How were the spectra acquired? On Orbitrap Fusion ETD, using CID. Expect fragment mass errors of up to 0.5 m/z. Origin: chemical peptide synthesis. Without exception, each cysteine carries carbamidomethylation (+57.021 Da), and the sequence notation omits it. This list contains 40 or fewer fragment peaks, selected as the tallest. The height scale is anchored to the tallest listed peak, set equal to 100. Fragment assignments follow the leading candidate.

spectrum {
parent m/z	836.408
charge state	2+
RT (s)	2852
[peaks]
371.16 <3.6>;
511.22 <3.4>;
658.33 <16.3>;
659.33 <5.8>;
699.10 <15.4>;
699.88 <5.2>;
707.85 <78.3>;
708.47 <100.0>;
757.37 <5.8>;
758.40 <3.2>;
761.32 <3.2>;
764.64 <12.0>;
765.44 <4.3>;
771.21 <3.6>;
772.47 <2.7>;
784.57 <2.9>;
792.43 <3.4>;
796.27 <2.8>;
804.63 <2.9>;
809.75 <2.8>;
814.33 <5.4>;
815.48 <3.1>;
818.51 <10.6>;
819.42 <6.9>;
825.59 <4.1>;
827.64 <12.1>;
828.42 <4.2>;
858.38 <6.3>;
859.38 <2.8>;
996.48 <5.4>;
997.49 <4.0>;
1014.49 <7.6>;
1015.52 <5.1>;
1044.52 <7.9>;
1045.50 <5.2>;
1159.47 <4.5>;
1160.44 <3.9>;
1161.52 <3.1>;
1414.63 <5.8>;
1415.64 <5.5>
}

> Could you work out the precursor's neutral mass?
By the relation M = (m/z − 1.00728) × 2, M is 1670.801 Da.

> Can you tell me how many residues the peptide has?
15 amino acid residues.

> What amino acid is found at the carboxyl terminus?
H (histidine).

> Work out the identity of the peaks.
y12^2: 707.85
y5: 658.33
y12-18^2: 699.10
precursor-18^2: 827.64
y13^2: 764.64
y8: 1044.52
b10: 1014.49
y7: 858.38
y6: 757.37
y12: 1414.63
y12+i: 1415.64
b10-18: 996.48
b8: 814.33
y8+i: 1045.50
b10+i: 1015.52
y9: 1159.47
b10-18+i: 997.49
y9+i: 1160.44
y4: 511.22
y6+i: 758.40
b8+i: 815.48
b11: 1161.52
b8-18: 796.27
y7+i: 859.38

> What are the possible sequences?
GSLPGTDWTVFQINH [99%]

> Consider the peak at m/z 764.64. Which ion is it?
m/z 764.64 represents y13^2, namely the last 13 residues (LPGTDWTVFQINH), charge 2+.

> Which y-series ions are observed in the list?
y4, y5, y6, y7, y8, y9, y12 and y13.

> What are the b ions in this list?
b8, b10 and b11.